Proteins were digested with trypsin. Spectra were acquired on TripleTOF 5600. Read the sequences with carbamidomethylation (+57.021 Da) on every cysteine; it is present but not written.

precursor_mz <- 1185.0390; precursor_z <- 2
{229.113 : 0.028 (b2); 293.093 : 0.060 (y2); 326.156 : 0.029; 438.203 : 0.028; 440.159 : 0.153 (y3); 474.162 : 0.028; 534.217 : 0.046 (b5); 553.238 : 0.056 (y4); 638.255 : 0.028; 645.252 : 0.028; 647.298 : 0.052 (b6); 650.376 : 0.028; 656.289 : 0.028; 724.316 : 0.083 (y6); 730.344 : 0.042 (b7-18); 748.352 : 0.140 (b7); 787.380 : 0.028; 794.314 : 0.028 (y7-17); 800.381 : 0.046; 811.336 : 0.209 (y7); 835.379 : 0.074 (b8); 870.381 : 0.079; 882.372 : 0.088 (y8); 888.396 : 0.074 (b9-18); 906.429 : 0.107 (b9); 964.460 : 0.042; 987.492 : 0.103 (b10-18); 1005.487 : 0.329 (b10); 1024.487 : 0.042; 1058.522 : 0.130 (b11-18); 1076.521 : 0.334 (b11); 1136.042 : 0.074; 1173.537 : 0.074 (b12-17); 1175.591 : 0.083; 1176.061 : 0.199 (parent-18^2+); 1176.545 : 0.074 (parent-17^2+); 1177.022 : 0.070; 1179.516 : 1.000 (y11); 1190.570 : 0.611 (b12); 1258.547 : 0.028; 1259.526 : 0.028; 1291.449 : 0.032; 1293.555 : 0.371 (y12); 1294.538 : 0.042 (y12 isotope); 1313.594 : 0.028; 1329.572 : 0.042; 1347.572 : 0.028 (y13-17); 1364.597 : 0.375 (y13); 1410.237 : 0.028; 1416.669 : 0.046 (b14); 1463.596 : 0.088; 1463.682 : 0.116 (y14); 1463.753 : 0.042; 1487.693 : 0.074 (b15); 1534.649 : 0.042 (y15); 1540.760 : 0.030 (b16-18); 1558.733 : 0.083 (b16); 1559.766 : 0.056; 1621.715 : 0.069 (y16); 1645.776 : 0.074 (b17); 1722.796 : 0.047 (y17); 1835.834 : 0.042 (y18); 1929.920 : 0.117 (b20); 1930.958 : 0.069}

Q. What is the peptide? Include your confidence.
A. DLSSMLTSAVANPEAASGNIFNC, almost certain, 99%

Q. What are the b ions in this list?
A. b2, b5, b6, b7, b8, b9, b10, b11, b12, b14, b15, b16, b17 and b20.

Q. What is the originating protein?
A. Chloroplast stem-loop binding protein of 41 kDa a, chloroplastic (CSP41A, Q9LYA9), residues 278 to 300.